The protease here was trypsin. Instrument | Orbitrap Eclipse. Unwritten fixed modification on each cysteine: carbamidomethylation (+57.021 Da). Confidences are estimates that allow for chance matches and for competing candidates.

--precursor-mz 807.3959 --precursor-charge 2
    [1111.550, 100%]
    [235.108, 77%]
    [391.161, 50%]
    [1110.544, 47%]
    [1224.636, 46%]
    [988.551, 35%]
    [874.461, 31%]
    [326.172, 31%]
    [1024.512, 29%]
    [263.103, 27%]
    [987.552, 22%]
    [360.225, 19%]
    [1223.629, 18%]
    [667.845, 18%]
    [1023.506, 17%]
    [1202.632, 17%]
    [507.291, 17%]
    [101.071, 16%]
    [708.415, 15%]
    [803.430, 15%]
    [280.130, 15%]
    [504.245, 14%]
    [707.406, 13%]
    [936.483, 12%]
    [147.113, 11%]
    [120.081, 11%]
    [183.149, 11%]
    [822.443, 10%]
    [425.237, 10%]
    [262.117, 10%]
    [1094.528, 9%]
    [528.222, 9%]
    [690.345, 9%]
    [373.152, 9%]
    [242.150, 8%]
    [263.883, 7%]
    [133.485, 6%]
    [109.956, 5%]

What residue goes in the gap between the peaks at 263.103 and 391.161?
Gap: 128.058 | Match: glutamine (Q) | Residue mass: 128.059

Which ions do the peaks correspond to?
y1 +K 147.113; y3 +NV 360.225; y4 +F 507.291; y6 +SL 707.406; y7 +D 822.443; y8 +N 936.483; y9 +S 1023.506; y10 +S 1110.544; y11 +L 1223.629; b2 +DF 263.103; b3 +Q 391.161; b4 +L 504.245; b3-H2O 373.152; a2 235.108; int QL 242.150; int FN 262.117; Imm-Q 101.071; Imm-F 120.081

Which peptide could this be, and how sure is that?
DFQLSSNDSLFNVK (prob. 99%)
Further peaks fit a co-eluting peptide: DSPLDVIAINDTGGVK (2+), giving y7 690.345; y8 803.430; y9 874.461; y10 987.552